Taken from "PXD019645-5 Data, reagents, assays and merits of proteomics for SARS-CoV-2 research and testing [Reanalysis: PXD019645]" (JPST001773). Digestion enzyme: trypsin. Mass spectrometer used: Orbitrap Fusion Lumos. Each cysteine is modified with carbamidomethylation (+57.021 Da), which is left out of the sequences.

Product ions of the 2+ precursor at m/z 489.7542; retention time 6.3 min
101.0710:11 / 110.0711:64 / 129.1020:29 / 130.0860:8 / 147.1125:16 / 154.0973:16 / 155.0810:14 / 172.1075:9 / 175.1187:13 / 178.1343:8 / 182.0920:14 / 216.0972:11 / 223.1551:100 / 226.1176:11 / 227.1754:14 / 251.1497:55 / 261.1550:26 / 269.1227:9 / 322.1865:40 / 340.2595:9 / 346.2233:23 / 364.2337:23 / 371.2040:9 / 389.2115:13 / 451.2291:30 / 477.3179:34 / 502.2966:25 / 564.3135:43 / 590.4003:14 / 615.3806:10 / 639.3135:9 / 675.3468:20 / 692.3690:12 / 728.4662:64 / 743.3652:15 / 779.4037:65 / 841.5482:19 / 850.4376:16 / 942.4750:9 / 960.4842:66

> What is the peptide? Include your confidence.
QASQLEFR
Estimated probability: 99%

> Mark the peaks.
| m/z | ion |
|---|---|
| 101.0710 | a1 |
| 172.1075 | a2 |
| 175.1187 | y1 |
| 182.0920 | b2-H2O |
| 269.1227 | b3-H2O |
| 322.1865 | y2 |
| 451.2291 | y3 |
| 564.3135 | y4 |
| 639.3135 | b6-H2O |
| 675.3468 | y5-NH3 |
| 692.3690 | y5 |
| 779.4037 | y6 |
| 850.4376 | y7 |

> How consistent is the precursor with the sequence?
+0.8 ppm, based on a calculated m/z of 489.7538.

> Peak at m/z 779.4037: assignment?
Ion y6 is the peak at m/z 779.4037: the last 6 residues (SQLEFR), charge 1+.

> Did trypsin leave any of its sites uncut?
No missed sites.

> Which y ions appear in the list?
y1, y2, y3, y4, y5, y6 and y7.